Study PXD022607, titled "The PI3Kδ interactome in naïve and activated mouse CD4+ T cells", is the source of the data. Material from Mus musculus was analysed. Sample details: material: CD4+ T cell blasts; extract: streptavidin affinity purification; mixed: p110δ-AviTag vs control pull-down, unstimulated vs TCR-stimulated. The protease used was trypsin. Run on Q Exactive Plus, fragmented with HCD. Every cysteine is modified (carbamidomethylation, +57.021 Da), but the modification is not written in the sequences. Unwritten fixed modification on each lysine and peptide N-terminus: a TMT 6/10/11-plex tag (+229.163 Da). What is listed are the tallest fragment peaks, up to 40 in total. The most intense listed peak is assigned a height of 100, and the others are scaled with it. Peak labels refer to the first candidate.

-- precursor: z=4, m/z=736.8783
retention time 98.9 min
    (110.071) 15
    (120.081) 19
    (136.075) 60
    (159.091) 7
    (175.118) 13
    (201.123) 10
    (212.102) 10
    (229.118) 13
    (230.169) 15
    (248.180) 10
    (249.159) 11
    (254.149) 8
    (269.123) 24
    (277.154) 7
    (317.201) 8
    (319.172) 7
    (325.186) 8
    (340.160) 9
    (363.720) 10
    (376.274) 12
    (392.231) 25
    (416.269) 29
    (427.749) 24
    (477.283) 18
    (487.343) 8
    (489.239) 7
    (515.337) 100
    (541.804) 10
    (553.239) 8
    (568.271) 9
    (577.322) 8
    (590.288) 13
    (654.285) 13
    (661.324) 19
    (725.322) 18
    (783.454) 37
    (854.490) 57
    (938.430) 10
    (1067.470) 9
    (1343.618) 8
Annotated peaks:
ion	m/z
imm Y	136.075
y1	175.118
internal LS	201.123
internal PGG	212.102
internal VE	229.118
tag ion	230.169
internal IY-28	249.159
internal VPG	254.149
internal PGGG	269.123
internal IY	277.154
b1	317.201
y3	319.172
internal PGGGA	340.160
b2	416.269
a3	487.343
y5-64	489.239
b3	515.337
y5	553.239
y6-64	590.288
y6	654.285
y7-64	661.324
y7	725.322
b7	783.454
b8	854.490
y9-64	938.430
y10-64	1067.470
y12-64	1343.618
Call: SVVPGGGAVEAALSIYLENYATSM[+15.9949]GSR
Assignment confidence: probable, 90%
Competing matches: none found
Chemical formula: C125[13C]4H207N32[15N]O43S; Error: -0.3 ppm; Matched intensity: 75%; Backbone bonds with an ion: 10 of 26; Protein: T-complex protein 1 subunit alpha (Tcp1, P11983); Position in protein: 407-433; Organism: Mus musculus; Measured neutral mass: 2943.484 Da; Order not shown by the fragments: P4-G7, V9-Y20, S23-M24, G25-S26